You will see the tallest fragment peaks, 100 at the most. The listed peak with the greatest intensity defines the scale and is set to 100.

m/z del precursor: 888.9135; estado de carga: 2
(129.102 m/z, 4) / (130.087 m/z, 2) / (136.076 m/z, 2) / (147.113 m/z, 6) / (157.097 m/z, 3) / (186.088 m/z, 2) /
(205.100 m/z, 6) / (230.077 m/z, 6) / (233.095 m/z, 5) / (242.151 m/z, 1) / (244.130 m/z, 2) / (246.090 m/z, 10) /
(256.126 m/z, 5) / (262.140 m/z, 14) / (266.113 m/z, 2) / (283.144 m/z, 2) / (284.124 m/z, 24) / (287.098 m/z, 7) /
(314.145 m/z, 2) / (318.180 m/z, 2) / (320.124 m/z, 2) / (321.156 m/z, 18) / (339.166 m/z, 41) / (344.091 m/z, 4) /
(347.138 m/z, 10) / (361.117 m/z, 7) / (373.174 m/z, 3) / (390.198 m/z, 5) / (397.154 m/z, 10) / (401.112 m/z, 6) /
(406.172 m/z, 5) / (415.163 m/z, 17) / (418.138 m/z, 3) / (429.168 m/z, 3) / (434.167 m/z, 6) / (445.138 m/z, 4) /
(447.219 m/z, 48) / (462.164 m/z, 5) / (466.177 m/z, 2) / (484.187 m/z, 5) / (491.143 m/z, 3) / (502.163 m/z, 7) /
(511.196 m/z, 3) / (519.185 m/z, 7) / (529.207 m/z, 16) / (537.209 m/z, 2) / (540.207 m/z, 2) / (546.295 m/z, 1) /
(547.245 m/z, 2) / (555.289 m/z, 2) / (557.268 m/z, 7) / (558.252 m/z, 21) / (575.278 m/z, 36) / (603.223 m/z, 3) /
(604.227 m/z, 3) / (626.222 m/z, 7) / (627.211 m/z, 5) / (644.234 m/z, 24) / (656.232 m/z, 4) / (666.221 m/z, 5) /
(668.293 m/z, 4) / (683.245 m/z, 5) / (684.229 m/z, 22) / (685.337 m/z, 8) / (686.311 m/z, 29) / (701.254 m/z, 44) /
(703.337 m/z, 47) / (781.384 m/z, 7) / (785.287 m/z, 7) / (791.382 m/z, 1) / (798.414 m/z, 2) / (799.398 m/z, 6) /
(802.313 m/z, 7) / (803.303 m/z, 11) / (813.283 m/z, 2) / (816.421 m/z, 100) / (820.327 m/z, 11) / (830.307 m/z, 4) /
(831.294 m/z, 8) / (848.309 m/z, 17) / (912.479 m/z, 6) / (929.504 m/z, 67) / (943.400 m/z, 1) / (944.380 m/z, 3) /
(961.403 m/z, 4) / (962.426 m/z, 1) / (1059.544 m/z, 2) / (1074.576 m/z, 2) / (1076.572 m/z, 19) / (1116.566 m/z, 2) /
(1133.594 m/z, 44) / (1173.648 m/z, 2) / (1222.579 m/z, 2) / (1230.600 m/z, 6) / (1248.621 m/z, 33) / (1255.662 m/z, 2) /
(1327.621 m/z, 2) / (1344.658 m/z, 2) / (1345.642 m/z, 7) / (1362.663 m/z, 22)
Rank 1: [-17.0265]-QATMNDGFILQQGQDK
Confidence: secure
Elemental formula: C75H117N21O27S; Share of listed intensity explained: 79%; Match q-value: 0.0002; Precursor neutral mass: 1775.812 Da; Residues the ladder does not order: Q1-T3
Interpreted peaks: 816.421 [y7+], 929.504 [y8+], 447.219 [y4+], 703.337 [y6+], 1133.594 [y10+], 701.254 [b7+], 575.278 [y5+], 1248.621 [y11+], 686.311 [y6-NH3+], 644.234 [b6+], 284.124 [b3+], 1362.663 [y12+], 684.229 [b7-NH3+], 558.252 [y5-NH3+], 1076.572 [y9+], 415.163 [b4+], 529.207 [b5+], 262.140 [y2+], 246.090 [internal MN], 397.154 [b4-H2O+], 347.138 [internal TMN], 831.294 [b8-NH3+], 1345.642 [y12-NH3+], 287.098 [internal NDG], 361.117 [internal MND], 626.222 [b6-H2O+], 557.268 [y5-H2O+], 799.398 [y7-NH3+], 434.167 [internal NDGF], 912.479 [y8-NH3+], 147.113 [y1+], 205.100 [internal TM-CO], 230.077 [internal ND], 1230.600 [y11-H2O+], 683.245 [b7-H2O+], 390.198 [y3+], 233.095 [internal TM], 462.164 [internal TMND], 627.211 [b6-NH3+], 256.126 [a3+], 830.307 [b8-H2O+], 961.403 [b9+], 129.102 [y1-H2O+], 418.138 [internal MNDG], 373.174 [y3-NH3+], 511.196 [b5-H2O+], 944.380 [b9-NH3+], 320.124 [internal DGF], 318.180 [internal GFI], 314.145 [internal QQG], 798.414 [y7-H2O+], 1344.658 [y12-H2O+], 1116.566 [y10-NH3+], 244.130 [y2-H2O+], 130.087 [y1-NH3+], 266.113 [b3-H2O+], 1059.544 [y9-NH3+], 186.088 [internal QG], 242.151 [internal LQ], 943.400 [b9-H2O+]

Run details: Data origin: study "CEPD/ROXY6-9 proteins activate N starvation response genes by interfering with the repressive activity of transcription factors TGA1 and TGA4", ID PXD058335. The sample was prepared from Arabidopsis thaliana. Recorded for this sample: strain: Col-0; material: root; treatment: biotin 150 µM, 1 h; extract: streptavidin pull-down of biotinylated proteins. The protease used was trypsin. Acquisition was done on Q Exactive HF. The peak lists were processed by MaxQuant, which moves fragments of known charge to their 1+ m/z.